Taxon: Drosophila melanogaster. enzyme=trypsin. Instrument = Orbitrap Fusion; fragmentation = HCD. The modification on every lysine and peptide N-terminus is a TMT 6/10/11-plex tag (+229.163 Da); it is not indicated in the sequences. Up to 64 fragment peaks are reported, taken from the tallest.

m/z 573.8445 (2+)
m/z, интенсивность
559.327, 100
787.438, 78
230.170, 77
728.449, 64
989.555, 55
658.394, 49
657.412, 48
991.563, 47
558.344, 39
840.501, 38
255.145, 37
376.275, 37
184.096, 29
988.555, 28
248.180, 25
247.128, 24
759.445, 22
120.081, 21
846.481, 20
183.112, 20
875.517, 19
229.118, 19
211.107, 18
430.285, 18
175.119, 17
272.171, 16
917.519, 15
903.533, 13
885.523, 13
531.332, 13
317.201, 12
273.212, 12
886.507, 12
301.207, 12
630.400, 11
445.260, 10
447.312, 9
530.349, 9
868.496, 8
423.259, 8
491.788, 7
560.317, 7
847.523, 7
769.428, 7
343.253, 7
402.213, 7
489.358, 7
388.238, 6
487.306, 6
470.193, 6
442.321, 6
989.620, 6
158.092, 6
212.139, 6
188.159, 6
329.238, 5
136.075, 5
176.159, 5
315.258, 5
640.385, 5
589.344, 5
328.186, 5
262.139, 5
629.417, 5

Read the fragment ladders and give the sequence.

Converting the precursor at m/z 573.8445 (2+) to neutral mass gives 1145.674 Da.

y-ion series, C-terminus onward, starting at 19.018 (water plus a proton):
y1 175.119: +156.101 = R
y2 272.171: +97.052 = P
y? 589.344: +317.173 = an unassigned stretch
y? 759.445: +170.101 = a gap that fits A + V, or G + L/I (order open)
y? 846.481: +87.036 = S
Interval from the last y ion to the full peptide (MH+): 300.20 = A with the terminal +229.16

b series | from N-terminus | start H+ (1.007):
b1 301.207: +300.200 = A with the terminal +229.16
b2 388.238: +87.031 = S
b3 445.260: +57.022 = G
b4 558.344: +113.084 = L/I
b5 657.412: +99.068 = V
b6 728.449: +71.037 = A
b7 875.517: +147.068 = F
What remains between the final b ion and the whole peptide (MH+, less water)? 253.15 = a gap that fits P + R (order open)

The match is ASGLVAFPR (calculated mass 1145.676 Da). Telling L from I takes more than these masses.

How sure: 0.99
Interpreted peaks:
ion	m/z
y1	175.119
y2	272.171
y5	589.344
y7	759.445
y8	846.481
b1	301.207
b2	388.238
b3	445.260
b4	558.344
b5	657.412
b6	728.449
b7	875.517
y1-NH3	158.092
y2-NH3	255.145
y3-NH3	402.213
a1	273.212
a4	530.349
a5	629.417
a7	847.523
immonium F	120.081
whole tag	230.170